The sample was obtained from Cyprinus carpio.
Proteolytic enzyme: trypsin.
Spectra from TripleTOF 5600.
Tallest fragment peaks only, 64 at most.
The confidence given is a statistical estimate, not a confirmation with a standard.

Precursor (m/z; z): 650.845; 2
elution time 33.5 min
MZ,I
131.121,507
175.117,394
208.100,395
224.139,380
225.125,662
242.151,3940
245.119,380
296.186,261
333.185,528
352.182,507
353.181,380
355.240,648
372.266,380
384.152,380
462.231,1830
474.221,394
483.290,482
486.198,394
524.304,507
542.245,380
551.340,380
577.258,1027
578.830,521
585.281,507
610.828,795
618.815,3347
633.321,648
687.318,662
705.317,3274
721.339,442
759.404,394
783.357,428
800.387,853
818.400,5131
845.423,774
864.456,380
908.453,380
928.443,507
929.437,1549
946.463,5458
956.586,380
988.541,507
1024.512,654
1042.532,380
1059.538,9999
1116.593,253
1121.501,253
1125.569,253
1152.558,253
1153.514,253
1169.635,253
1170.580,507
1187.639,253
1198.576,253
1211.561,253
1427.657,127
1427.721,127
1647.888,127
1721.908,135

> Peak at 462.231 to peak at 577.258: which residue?
A difference of 115.027 is observed; it matches aspartate (D), residue mass 115.027.

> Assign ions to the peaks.
- 175.12: y1
- 333.19: y3
- 462.23: y4
- 577.26: y5
- 705.32: y6
- 818.40: y7
- 946.46: y8
- 1059.54: y9
- 242.15: b2
- 355.24: b3
- 483.29: b4
- 687.32: y6-18
- 800.39: y7-18
- 928.44: y8-18
- 929.44: y8-17
- 1042.53: y9-17
- 1170.58: y10-17
- 224.14: b2-18
- 225.13: b2-17

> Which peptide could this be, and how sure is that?
1. LQLQLQDEASR, probability 99%

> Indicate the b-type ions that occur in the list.
b2, b3 and b4.

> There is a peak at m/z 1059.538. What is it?
m/z 1059.538 is identified as y9, representing the last 9 residues (LQLQDEASR), charge 1+.